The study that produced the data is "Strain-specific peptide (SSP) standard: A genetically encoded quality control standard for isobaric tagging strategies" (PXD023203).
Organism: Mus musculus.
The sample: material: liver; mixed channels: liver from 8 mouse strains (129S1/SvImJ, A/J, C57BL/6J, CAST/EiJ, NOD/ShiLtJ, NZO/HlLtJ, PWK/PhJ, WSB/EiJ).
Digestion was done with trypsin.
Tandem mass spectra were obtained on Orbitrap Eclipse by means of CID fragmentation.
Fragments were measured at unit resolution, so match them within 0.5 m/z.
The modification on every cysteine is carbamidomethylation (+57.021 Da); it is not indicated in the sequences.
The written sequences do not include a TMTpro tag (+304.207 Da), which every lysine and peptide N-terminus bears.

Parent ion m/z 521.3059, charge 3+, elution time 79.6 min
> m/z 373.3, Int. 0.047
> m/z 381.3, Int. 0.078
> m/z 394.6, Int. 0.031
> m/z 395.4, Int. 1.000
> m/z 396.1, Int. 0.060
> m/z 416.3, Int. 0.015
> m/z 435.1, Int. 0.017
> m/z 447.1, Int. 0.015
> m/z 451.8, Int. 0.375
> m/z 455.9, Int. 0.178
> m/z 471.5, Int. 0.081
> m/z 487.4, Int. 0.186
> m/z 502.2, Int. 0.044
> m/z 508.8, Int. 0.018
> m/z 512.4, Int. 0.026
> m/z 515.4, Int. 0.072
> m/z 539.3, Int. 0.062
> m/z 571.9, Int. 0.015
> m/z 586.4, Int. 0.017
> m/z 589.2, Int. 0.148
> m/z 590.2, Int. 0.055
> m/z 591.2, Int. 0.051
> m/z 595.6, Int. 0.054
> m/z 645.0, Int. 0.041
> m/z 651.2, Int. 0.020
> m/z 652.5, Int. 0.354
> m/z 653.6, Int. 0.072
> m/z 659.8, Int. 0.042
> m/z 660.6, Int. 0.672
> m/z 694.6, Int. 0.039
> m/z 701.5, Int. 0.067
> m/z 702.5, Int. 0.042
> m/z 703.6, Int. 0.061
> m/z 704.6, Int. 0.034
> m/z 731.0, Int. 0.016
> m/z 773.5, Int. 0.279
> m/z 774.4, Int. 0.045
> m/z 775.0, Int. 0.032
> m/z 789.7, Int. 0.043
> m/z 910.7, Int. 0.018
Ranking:
1) AYLHIASEVVR [99%]
Modifications: only the fixed ones; Monoisotopic mass: 1560.8949 Da; Share of listed intensity explained: 82%; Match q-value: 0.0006; Source protein: Iron-sulfur cluster transfer protein NUBPL (Nubpl, Q9CWD8); Position in protein: 302-312; Species: Mus musculus; Measured neutral mass: 1560.896 Da
What each peak is:
y3: 373.3
b4^2: 395.4
b5^2: 451.8
y8^2: 455.9
b6^2: 487.4
y4: 502.2
y9^2: 512.4
b2: 539.3
y5: 589.2
y5 iso1: 590.2
b8^2: 595.6
b9^2: 645.0
b3: 652.5
b3 iso1: 653.6
y6: 660.6
b10^2: 694.6
y7: 773.5
y7 iso1: 774.4
b4: 789.7